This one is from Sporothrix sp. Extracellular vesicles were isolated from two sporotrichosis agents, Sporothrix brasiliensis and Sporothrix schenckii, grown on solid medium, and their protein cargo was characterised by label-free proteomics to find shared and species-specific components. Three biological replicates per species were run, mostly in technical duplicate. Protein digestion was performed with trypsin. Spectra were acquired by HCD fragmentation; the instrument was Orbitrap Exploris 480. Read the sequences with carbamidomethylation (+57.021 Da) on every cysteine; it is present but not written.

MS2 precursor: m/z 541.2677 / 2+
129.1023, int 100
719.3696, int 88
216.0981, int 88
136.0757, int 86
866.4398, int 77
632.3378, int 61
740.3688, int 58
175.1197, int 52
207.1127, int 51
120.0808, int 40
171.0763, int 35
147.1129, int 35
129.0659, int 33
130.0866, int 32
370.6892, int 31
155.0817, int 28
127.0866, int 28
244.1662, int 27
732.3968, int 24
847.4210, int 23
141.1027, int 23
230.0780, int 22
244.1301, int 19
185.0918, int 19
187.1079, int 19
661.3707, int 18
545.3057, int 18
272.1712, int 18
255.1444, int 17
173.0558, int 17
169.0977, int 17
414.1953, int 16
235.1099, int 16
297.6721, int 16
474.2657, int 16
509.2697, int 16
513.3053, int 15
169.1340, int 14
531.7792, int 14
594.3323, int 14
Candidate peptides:
#1 TNFSSATTPR - 0.99
Precursor mass error: +0.8 ppm
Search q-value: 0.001
Assignments: 175.1197 is y1, 272.1712 is y2, 474.2657 is y4, 545.3057 is y5, 632.3378 is y6, 719.3696 is y7, 866.4398 is y8, 216.0981 is b2, 255.1444 is y2-NH3, 120.0808 is immonium F